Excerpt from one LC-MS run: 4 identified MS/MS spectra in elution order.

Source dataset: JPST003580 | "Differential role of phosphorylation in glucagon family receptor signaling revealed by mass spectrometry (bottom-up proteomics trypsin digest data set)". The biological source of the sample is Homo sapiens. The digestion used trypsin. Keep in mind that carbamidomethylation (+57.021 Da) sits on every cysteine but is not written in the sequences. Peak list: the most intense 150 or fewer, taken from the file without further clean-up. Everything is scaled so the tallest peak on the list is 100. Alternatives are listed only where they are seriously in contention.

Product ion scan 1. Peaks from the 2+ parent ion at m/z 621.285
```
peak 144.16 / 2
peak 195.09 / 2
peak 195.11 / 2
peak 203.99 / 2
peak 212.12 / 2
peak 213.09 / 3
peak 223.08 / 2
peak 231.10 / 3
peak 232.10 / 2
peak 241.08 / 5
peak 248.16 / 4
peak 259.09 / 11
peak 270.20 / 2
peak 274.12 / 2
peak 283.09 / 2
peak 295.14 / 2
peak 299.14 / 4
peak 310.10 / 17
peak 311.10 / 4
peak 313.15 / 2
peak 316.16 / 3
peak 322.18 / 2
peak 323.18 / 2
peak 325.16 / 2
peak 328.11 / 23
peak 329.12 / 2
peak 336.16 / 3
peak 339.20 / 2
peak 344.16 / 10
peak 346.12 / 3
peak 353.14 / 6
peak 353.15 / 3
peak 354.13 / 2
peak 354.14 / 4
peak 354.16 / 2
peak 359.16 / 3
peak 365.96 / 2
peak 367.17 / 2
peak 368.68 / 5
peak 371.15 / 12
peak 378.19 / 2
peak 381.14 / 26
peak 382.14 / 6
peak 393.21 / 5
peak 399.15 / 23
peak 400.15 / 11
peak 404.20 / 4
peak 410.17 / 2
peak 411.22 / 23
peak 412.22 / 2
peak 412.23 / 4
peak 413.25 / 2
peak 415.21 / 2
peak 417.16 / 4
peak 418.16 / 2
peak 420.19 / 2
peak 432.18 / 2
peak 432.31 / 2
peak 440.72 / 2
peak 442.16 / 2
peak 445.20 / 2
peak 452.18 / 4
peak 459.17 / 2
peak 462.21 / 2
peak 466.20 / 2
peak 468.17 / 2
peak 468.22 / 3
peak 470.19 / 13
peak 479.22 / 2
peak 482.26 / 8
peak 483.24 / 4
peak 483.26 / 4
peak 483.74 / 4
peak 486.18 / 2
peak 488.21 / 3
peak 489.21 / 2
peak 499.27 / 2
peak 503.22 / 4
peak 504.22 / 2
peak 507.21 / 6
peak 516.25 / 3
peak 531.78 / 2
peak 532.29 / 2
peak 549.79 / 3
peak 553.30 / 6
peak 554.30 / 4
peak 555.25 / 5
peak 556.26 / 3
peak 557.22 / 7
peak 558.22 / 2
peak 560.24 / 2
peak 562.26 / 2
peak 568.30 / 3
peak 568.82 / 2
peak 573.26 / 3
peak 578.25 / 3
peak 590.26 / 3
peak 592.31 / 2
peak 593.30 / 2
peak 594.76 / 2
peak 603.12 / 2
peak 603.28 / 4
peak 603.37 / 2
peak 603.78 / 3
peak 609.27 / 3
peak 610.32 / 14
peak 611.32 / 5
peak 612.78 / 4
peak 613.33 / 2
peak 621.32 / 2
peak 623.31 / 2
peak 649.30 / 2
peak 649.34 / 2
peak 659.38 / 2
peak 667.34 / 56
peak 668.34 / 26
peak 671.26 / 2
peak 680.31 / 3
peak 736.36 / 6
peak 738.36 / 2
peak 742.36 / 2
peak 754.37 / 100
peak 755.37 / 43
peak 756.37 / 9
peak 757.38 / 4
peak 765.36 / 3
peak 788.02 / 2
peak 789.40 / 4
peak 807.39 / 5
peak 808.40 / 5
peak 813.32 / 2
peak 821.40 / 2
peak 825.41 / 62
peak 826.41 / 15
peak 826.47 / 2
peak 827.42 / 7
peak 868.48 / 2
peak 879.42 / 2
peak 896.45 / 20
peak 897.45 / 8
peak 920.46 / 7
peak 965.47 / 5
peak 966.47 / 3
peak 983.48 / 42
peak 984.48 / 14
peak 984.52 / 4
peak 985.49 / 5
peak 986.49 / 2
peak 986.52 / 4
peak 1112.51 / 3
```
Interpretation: EESAASGGAAYTK (high, 99%)
Matched intensity: 66%
Peaks accounted for:
231.10 a2
241.08 b2-H2O
248.16 y2
259.09 b2
328.11 b3-H2O
336.16 int(AYT)
346.12 b3
359.16 int(ESAA)
368.68 y8-H2O++
393.21 y3-H2O
399.15 b4-H2O
400.15 b4-H2O isotope
404.20 y9-H2O++
411.22 y3
412.23 y3 isotope
417.16 b4
418.16 b4 isotope
470.19 b5-H2O
482.26 y4
483.24 y11-H2O++
483.26 y4 isotope
483.74 y11-H2O++ isotope
488.21 b5
489.21 b5 isotope
553.30 y5
557.22 b6-H2O
592.31 y6-H2O
593.30 y6-NH3
610.32 y6
611.32 y6 isotope
612.78 p-NH3++
649.34 y7-H2O
667.34 y7
668.34 y7 isotope
671.26 b8-H2O
736.36 y8-H2O
754.37 y8
755.37 y8 isotope
807.39 y9-H2O
825.41 y9
826.41 y9 isotope
827.42 y9 2nd isotope
879.42 y10-NH3
896.45 y10
897.45 y10 isotope
965.47 y11-H2O
983.48 y11
984.48 y11 isotope
985.49 y11 2nd isotope
986.49 y11 3rd isotope
1112.51 y12

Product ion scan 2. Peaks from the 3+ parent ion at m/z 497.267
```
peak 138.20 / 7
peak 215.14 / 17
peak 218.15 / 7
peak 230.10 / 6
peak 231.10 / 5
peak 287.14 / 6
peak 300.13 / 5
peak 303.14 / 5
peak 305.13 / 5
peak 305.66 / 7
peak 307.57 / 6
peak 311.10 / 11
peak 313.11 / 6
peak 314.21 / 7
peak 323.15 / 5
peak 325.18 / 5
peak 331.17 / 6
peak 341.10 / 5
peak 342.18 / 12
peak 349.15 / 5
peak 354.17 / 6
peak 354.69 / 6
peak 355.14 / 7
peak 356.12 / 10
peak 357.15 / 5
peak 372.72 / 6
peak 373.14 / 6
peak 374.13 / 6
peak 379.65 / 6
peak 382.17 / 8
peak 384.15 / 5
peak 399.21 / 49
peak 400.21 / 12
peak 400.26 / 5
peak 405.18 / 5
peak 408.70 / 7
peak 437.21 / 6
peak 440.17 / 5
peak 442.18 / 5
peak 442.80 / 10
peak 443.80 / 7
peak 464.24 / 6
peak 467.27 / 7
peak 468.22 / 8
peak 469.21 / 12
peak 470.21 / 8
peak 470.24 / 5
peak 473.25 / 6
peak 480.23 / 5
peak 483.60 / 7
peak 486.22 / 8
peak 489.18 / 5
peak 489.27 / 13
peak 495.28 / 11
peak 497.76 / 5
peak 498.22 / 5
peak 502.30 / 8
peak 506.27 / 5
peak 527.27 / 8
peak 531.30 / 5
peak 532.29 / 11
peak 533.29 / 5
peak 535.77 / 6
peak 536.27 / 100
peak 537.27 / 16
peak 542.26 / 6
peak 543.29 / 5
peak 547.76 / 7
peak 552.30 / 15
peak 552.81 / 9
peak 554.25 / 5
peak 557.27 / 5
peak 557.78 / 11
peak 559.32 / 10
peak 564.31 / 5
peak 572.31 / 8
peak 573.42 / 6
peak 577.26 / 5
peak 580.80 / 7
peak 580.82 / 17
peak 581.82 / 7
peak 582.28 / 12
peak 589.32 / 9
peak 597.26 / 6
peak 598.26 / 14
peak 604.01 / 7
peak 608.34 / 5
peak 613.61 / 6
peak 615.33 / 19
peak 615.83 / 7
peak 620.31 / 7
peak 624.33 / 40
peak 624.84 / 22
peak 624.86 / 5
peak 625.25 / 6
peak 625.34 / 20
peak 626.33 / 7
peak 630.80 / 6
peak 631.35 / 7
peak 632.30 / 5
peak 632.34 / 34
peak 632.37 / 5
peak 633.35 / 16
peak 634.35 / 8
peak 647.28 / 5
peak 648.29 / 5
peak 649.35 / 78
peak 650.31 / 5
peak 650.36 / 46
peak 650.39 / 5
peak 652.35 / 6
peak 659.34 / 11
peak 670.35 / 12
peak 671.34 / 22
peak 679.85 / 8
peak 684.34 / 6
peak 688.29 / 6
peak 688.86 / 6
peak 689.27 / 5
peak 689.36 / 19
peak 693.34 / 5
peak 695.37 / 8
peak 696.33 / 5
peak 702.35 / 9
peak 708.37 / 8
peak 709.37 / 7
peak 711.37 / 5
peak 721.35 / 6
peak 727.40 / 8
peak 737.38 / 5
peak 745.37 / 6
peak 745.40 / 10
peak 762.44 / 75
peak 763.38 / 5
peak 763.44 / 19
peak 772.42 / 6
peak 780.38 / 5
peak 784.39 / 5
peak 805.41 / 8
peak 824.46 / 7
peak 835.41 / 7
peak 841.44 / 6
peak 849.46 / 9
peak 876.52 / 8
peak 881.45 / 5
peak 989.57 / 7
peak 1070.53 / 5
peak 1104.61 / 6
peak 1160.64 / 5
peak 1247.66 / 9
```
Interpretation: IESGGGNILIHHSR (high, 99%)
Matched intensity: 44%
Peaks accounted for:
215.14 a2
325.18 y5++
342.18 int(GGNI)
372.72 y6-H2O++
399.21 y3
495.28 y8++
536.27 y4
537.27 y4 isotope
552.30 y10++
552.81 y10++ isotope
572.31 y11-NH3++
580.82 y11++
597.26 b7-H2O
598.26 b7-NH3
615.33 y12-H2O++
615.83 y12-H2O++ isotope
624.33 y12++
624.84 y12++ isotope
625.34 y12++ 2nd isotope
631.35 y5-H2O
649.35 y5
650.36 y5 isotope
679.85 y13-H2O++
688.86 y13++
745.40 y6-NH3
762.44 y6
763.44 y6 isotope
841.44 b9
989.57 y8
1160.64 y11
1247.66 y12

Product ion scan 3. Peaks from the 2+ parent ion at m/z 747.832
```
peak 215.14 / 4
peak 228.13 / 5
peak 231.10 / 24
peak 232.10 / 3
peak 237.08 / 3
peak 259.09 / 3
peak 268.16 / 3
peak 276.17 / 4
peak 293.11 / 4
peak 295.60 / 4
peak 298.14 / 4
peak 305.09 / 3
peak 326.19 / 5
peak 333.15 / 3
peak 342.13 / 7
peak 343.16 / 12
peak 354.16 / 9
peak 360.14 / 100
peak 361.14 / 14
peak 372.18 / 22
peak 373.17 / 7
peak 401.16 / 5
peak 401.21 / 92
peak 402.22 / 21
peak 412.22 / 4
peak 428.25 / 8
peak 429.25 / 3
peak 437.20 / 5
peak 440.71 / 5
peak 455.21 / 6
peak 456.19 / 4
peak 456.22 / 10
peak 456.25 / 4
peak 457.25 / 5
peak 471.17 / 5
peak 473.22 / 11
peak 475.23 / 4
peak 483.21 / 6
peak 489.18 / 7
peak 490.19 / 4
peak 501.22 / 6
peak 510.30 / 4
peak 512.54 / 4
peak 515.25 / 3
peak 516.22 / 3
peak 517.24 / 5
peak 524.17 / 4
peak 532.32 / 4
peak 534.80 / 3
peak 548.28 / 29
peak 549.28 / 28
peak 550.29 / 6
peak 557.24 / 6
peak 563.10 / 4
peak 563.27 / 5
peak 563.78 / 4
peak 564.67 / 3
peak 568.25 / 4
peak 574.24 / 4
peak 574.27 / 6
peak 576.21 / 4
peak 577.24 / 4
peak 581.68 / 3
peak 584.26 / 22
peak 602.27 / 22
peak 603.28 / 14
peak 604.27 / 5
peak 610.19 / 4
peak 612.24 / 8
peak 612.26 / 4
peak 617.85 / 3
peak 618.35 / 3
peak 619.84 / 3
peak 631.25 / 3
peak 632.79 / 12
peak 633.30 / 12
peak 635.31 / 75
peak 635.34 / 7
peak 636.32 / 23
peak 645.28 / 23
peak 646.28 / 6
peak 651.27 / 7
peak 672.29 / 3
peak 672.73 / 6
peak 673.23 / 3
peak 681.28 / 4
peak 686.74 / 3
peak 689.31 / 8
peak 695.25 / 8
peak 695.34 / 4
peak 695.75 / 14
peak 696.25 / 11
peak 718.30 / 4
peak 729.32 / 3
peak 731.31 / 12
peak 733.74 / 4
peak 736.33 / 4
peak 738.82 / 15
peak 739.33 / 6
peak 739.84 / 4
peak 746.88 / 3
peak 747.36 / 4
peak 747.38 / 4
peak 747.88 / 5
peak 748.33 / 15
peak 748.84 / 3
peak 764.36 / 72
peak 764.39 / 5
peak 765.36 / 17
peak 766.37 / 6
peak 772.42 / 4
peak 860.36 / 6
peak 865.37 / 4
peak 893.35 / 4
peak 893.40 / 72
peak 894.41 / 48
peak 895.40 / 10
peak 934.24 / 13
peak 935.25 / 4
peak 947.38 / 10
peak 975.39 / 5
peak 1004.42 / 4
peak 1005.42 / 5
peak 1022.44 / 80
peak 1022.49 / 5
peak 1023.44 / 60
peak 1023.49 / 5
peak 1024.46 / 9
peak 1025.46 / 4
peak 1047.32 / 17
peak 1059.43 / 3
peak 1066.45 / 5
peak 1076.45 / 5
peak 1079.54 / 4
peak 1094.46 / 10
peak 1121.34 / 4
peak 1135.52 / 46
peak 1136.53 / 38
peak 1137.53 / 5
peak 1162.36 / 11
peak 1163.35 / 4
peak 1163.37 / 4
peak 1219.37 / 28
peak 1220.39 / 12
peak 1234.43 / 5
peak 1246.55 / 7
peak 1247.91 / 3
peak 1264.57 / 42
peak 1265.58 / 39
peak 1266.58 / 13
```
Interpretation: TEELEEESFPER (high, 99%)
Matched intensity: 65%
Peaks accounted for:
231.10 b2
342.13 b3-H2O
354.16 int(EEL-H2O)
360.14 b3
361.14 b3 isotope
372.18 int(EEL)
401.21 y3
402.22 y3 isotope
455.21 b4-H2O
473.22 b4
501.22 int(EELE)
548.28 y4
574.27 a5
584.26 b5-H2O
602.27 b5
603.28 b5 isotope
632.79 y10++
635.31 y5
636.32 y5 isotope
731.31 b6
738.82 p-H2O++
739.33 p-H2O++ isotope
764.36 y6
765.36 y6 isotope
766.37 y6 2nd isotope
860.36 b7
893.40 y7
894.41 y7 isotope
895.40 y7 2nd isotope
947.38 b8
1005.42 y8-NH3
1022.44 y8
1023.44 y8 isotope
1076.45 b9-H2O
1094.46 b9
1135.52 y9
1136.53 y9 isotope
1137.53 y9 2nd isotope
1246.55 y10-H2O
1264.57 y10
1265.58 y10 isotope
1266.58 y10 2nd isotope

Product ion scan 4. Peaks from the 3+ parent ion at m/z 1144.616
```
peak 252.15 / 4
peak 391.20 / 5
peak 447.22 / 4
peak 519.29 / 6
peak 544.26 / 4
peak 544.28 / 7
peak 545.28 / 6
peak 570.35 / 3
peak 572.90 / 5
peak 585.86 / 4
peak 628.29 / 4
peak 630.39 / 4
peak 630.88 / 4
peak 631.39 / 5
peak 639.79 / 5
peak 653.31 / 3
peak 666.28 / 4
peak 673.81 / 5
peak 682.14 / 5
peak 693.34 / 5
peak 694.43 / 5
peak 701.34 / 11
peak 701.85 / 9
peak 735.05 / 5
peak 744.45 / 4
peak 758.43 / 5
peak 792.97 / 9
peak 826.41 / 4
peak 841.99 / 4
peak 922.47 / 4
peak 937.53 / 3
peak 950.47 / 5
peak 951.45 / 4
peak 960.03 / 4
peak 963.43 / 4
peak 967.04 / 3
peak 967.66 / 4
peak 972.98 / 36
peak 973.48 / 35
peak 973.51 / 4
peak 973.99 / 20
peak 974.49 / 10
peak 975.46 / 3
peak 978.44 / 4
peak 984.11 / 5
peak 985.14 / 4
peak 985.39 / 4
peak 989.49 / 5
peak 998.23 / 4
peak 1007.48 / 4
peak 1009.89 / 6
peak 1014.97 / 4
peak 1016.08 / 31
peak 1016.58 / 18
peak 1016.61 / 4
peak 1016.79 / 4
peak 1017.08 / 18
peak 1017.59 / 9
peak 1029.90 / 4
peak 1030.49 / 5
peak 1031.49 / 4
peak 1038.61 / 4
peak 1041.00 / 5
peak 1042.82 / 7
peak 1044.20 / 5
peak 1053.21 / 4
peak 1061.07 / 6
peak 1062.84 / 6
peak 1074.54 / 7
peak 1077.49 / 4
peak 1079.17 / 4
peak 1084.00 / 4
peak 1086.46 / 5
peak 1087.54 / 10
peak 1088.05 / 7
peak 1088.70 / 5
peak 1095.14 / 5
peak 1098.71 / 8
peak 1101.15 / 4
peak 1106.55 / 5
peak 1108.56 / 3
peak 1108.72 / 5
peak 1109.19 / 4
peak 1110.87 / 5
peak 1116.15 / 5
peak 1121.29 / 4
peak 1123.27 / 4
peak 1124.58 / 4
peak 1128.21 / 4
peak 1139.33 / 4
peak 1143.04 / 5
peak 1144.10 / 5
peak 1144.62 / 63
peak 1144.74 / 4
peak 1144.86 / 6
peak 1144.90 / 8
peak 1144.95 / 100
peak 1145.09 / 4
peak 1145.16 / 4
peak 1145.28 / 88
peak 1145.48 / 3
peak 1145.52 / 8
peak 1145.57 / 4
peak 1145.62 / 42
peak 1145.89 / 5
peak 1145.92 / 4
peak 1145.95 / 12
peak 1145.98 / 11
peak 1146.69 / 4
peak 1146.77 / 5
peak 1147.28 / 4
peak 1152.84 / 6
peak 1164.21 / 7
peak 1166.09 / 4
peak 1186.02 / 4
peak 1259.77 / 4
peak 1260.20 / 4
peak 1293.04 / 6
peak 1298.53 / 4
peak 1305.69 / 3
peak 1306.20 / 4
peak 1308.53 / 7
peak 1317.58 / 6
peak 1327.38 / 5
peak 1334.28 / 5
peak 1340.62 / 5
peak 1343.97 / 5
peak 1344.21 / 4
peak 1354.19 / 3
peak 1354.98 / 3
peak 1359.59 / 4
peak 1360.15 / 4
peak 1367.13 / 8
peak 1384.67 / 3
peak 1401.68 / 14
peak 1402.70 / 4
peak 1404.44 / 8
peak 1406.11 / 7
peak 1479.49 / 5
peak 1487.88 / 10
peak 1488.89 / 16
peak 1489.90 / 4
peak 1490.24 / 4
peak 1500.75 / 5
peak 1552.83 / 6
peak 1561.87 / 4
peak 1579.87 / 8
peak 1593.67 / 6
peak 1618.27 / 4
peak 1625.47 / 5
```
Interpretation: LERPLVDLPLLLDPPSYVPDTVDLTDDALAR (fairly high, 90%)
Matched intensity: 27%
Peaks accounted for:
630.39 b11++
701.34 y13++
744.45 b13++
792.97 b14++
972.98 y18++
973.48 y18++ isotope
989.49 y9
1016.08 b18++
1016.58 b18++ isotope
1017.08 b18++ 2nd isotope
1017.59 b18++ 3rd isotope
1030.49 y19++
1144.62 p+++
1146.69 b10
1259.77 b11
1354.19 y25-NH3++
1384.67 y13-NH3
1401.68 y13
1402.70 y13 isotope
1487.88 b13
1488.89 b13 isotope
1489.90 b13 2nd isotope
1500.75 y14